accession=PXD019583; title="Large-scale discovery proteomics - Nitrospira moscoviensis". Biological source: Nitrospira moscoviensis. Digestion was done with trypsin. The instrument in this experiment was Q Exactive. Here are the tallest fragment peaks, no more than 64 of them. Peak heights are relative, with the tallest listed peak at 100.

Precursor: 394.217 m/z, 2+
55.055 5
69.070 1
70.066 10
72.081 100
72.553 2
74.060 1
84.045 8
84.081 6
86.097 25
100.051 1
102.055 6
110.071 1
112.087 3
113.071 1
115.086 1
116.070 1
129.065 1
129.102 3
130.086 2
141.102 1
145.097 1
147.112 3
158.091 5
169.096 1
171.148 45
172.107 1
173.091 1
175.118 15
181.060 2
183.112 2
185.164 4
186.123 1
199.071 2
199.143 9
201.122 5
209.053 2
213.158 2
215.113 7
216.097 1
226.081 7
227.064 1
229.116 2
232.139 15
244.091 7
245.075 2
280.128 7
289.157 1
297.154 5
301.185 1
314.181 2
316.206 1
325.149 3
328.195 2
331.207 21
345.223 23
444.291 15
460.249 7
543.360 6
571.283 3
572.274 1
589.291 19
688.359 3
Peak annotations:
- 72.081: Imm-V
- 84.045: Imm-E-H2O
- 86.097: Imm-L/I
- 102.055: Imm-E
- 112.087: Imm-R-NH3
- 158.091: y1-NH3
- 171.148: a2
- 175.118: y1
- 199.143: b2
- 201.122: int. VE-CO
- 215.113: y2-NH3
- 227.064: int. ED-H2O
- 229.116: int. VE
- 232.139: y2
- 245.075: int. ED
- 328.195: y3-NH3
- 345.223: y3
- 460.249: y4
- 571.283: y5-H2O
- 589.291: y5
- 688.359: y6
Top hit: VVEDIGR (99%)
Formula: C33H58N10O12
Bonds covered: 6 of 6
Protein: 3-oxoacyl-[acyl-carrier-protein] reductase FabG (fabG, A0A0K2G7G5)
Position in protein: 46-52